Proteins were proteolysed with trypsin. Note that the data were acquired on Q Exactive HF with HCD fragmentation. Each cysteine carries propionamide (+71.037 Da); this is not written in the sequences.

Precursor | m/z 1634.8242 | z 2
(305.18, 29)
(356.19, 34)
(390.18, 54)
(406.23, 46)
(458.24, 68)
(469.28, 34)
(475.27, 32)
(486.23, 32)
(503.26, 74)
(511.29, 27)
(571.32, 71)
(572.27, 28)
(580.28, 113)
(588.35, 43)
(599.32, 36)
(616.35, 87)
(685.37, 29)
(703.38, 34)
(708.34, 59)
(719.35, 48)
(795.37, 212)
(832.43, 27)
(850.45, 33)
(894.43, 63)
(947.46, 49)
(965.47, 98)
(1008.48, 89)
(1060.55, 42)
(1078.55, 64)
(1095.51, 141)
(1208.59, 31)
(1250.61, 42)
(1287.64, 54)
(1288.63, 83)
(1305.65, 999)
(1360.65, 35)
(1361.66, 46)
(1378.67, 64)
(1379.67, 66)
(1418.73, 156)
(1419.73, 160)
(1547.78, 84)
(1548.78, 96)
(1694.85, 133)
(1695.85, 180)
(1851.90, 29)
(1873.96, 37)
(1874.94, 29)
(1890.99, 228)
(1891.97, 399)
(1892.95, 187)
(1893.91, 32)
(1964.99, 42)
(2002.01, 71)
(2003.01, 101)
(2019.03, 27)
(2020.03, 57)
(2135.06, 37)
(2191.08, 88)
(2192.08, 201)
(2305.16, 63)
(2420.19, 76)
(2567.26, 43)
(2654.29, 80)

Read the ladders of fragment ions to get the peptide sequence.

The 2+ precursor at m/z 1634.8242 corresponds to a neutral mass of 3267.634 Da.

y series (read from the C-terminus; start 19.018, water plus a proton):
y? 305.18: +286.16 = a gap, left open
y? 406.23: +101.05 = T
y? 580.28: +174.05 = C(+71.04)
y? 708.34: +128.06 = Q
y? 795.37: +87.03 = S
y? 894.43: +99.06 = V
y? 1008.48: +114.05 = N
y? 1095.51: +87.03 = S
y? 1208.59: +113.08 = L/I
y? 1305.65: +97.06 = P
y? 1418.73: +113.08 = L/I
y? 1547.78: +129.05 = E
y? 1694.85: +147.07 = F
y? 2019.03: +324.18 = a gap, left open
y? 2191.08: +172.05 = a mass that would fit D + G
End of the y ladder to MH+: 1077.56 = a gap, left open

b series, read from the N-terminus, starting from a proton (1.007):
b? 390.18: +389.17 = a gap, left open
b? 503.26: +113.08 = L/I
b? 616.35: +113.09 = L/I
b? 703.38: +87.03 = S
b? 850.45: +147.07 = F
b? 965.47: +115.02 = D
b? 1078.55: +113.08 = L/I
b? 1250.61: +172.06 = a mass that would fit D + G
b? 1378.67: +128.06 = Q

Between the cleavages of b 1378.67 and y 1694.85, by the precursor mass: 196.13 = a mass that would fit P + V

That gives [gap 389.17]LLSFDL[gap 172.06]Q[gap 196.13]FELPLSNVSQCT[gap 286.16]; these steps do not settle the rest. Read L as L or I.

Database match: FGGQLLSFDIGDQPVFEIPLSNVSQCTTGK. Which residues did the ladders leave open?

The gap of 389.17 is FGGQ, calculated 389.170.
The gap of 172.06 is GD, calculated 172.048.
The gap of 196.13 is PV, calculated 196.121.
The gap of 286.16 is TGK, calculated 286.164.
Peptide mass: 3267.612 Da (calculated).

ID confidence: 0.99
Labelled peaks: y3 at 305.18 | GGQL internal at 356.19 | b4 at 390.18 | y4 at 406.23 | a5 at 475.27 | b5-NH3 at 486.23 | b5 at 503.26 | PLSNV internal at 511.29 | y5 at 580.28 | a6 at 588.35 | b6-NH3 at 599.32 | b6 at 616.35 | b7-H2O at 685.37 | b7 at 703.38 | y6 at 708.34 | y7 at 795.37 | b8-H2O at 832.43 | b8 at 850.45 | y8 at 894.43 | b9-H2O at 947.46 | b9 at 965.47 | y9 at 1008.48 | b10-H2O at 1060.55 | b10 at 1078.55 | y10 at 1095.51 | y11 at 1208.59 | b12 at 1250.61 | y12-H2O at 1287.64 | y12-NH3 at 1288.63 | y12 at 1305.65 | b13-H2O at 1360.65 | b13-H2O M+1 at 1361.66 | b13 at 1378.67 | b13 M+1 at 1379.67 | y13 at 1418.73 | y13 M+1 at 1419.73 | y14 at 1547.78 | y14 M+1 at 1548.78 | y15 at 1694.85 | y15 M+1 at 1695.85 | y18-NH3 at 2002.01 | y18-NH3 M+1 at 2003.01 | y18 at 2019.03 | y18 M+1 at 2020.03 | y20 at 2191.08 | y20 M+1 at 2192.08